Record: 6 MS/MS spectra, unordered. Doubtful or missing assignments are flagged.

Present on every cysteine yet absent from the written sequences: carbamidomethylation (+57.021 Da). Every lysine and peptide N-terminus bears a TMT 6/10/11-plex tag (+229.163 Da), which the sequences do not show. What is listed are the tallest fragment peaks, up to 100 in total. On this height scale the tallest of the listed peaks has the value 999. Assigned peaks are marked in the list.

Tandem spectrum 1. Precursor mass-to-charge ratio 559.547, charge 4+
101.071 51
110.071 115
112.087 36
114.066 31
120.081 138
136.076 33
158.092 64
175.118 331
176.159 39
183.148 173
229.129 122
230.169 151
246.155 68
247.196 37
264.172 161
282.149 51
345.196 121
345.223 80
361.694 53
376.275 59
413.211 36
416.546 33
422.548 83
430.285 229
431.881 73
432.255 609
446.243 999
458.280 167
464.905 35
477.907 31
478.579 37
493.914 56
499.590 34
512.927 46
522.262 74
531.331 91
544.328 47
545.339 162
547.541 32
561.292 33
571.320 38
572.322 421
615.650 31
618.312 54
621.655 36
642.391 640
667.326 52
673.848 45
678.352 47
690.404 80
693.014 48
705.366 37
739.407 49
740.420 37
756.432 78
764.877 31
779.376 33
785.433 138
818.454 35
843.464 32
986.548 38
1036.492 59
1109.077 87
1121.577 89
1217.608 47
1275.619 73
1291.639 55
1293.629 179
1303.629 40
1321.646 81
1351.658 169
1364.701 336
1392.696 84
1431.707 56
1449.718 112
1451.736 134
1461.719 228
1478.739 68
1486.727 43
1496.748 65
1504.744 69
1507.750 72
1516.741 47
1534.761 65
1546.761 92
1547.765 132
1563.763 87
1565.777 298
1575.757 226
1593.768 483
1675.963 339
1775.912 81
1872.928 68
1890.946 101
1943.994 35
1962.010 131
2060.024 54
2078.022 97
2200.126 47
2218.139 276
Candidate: not identified

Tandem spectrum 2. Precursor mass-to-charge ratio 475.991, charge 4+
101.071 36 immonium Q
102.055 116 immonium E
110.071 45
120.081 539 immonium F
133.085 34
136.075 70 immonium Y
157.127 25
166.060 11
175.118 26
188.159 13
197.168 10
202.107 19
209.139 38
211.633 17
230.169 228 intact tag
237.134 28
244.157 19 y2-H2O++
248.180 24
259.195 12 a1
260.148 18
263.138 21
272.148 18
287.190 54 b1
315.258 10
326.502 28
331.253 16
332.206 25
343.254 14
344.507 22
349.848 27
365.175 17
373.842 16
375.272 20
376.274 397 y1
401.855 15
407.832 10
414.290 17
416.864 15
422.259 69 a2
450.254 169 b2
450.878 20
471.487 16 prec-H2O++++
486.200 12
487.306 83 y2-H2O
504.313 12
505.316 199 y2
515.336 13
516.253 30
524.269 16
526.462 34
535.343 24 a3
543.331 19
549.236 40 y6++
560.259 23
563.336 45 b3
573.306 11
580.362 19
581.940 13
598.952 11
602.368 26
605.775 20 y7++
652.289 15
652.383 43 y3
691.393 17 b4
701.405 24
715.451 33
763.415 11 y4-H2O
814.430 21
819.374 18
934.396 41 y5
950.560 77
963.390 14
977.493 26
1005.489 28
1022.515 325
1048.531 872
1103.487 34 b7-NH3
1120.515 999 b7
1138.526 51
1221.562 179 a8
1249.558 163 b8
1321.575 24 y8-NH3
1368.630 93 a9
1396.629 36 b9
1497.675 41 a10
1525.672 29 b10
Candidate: GYLQLYDEFEK with a calcium ion in place of two protons (+37.947 Da); the site is not settled
Estimated confidence: 90%
Next best: none

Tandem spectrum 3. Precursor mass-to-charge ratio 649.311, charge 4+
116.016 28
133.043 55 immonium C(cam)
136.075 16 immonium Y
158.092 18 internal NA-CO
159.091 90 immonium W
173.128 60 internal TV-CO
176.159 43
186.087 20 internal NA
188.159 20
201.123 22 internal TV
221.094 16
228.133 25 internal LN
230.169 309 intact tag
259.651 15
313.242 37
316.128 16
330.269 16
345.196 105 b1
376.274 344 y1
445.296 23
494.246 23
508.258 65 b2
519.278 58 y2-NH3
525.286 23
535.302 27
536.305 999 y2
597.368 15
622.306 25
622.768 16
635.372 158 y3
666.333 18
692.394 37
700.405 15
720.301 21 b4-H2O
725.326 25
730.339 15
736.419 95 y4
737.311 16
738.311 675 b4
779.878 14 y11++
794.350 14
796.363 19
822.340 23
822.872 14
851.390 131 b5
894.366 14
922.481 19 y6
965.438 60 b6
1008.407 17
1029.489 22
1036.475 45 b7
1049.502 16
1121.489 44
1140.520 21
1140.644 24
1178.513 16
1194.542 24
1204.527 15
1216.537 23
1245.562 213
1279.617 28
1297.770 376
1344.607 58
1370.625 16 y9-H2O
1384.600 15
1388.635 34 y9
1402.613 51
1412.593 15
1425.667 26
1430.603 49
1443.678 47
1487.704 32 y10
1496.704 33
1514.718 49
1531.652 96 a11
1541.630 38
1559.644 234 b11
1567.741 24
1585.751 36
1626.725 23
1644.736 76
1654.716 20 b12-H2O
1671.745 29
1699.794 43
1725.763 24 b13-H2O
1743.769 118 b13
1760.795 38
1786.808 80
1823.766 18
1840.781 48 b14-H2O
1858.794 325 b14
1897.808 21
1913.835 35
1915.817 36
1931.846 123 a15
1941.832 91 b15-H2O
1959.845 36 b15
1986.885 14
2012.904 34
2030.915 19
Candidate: DYDDLNAAVWEIADTVCK plus a potassium ion in place of a proton (+37.956 Da), site not determined
Estimated confidence: 90%
Next best: none

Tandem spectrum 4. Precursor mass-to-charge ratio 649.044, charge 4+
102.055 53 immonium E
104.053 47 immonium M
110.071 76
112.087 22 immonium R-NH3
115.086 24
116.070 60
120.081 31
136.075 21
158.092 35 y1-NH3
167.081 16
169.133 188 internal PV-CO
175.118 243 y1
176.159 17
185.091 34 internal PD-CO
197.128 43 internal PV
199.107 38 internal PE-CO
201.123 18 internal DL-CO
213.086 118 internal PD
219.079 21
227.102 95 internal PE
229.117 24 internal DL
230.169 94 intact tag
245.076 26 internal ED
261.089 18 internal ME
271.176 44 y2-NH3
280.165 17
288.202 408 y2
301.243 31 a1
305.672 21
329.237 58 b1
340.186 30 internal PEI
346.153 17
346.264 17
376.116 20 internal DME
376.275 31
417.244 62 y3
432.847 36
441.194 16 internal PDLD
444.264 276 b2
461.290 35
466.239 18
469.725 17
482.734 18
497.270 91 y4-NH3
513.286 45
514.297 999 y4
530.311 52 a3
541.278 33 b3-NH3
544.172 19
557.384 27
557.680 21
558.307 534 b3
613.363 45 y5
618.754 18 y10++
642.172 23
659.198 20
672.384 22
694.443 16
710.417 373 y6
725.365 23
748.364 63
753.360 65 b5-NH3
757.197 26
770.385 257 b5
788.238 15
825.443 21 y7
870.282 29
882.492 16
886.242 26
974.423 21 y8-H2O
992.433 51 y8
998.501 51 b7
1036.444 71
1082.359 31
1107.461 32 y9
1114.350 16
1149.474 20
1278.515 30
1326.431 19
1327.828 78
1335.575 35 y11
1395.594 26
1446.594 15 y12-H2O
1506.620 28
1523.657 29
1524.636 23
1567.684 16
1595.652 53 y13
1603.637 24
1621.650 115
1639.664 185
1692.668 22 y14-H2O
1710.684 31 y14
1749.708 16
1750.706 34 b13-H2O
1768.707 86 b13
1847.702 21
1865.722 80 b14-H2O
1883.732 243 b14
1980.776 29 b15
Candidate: VDNPDLDMEVEDEDPVPEIR + a calcium ion in place of two protons (+37.947 Da) (site open)
Estimated confidence: 90%
Next best: none

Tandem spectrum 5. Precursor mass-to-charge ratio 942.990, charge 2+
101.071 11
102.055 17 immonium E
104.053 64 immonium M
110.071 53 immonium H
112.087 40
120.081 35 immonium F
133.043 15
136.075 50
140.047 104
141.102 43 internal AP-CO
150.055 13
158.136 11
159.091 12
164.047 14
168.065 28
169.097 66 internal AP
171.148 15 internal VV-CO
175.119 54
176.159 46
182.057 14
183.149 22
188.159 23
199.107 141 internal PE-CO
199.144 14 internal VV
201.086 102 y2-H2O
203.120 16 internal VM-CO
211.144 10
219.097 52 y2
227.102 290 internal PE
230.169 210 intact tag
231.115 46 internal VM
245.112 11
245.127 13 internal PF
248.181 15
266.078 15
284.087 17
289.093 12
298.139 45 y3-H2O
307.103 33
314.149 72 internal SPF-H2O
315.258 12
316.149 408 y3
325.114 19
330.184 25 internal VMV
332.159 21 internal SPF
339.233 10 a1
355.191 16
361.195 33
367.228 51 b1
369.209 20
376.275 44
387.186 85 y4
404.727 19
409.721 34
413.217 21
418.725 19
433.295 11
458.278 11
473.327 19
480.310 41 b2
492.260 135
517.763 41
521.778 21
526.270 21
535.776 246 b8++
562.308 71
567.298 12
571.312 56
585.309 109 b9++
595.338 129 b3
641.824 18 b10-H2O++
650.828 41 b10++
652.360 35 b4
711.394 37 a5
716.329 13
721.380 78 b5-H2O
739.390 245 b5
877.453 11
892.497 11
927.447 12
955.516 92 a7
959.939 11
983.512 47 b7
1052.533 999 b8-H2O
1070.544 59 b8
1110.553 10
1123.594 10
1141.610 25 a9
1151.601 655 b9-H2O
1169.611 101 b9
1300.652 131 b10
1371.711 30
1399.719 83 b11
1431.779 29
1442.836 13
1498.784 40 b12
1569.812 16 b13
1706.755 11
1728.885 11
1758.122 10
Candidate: HIDGSPFSVMVVAPEA
Estimated confidence: 99%
Next best: none
Elemental formula: C82[13C]4H134N19[15N]O25S
Monoisotopic mass: 1883.9654 Da

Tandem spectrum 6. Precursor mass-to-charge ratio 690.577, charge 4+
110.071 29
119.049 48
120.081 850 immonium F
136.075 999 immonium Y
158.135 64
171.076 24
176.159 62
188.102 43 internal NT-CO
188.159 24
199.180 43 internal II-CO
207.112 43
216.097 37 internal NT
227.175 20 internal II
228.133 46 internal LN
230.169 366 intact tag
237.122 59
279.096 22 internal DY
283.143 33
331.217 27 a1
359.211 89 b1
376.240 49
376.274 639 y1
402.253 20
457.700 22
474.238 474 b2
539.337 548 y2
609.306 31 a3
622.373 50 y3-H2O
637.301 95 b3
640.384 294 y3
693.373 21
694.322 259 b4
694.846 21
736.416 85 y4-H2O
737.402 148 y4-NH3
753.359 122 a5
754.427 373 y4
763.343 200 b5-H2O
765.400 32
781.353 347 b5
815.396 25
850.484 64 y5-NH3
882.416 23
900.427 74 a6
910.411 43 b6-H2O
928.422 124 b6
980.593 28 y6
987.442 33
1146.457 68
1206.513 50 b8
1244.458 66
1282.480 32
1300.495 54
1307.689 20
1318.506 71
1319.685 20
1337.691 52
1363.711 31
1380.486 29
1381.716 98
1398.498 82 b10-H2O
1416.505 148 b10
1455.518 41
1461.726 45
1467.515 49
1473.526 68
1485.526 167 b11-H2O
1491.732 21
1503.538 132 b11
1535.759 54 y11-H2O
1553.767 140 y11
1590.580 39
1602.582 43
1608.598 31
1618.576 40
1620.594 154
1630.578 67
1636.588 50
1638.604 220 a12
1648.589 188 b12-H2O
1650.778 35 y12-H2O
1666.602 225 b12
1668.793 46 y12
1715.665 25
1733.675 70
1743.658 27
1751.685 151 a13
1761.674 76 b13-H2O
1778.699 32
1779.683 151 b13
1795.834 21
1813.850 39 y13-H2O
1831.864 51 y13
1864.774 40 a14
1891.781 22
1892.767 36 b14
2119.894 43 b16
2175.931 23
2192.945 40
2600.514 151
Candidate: EDYGSFYDGDSYIILNTYK with a calcium ion in place of two protons (+37.947 Da); the site is not settled
Estimated confidence: 90%
Next best: none

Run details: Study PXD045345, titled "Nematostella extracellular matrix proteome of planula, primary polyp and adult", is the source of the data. Sample from Nematostella vectensis. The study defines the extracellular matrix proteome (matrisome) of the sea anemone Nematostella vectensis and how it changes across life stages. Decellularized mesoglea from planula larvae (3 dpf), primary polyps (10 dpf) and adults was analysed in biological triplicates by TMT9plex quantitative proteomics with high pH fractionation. Protease used: trypsin. Recorded on Q Exactive.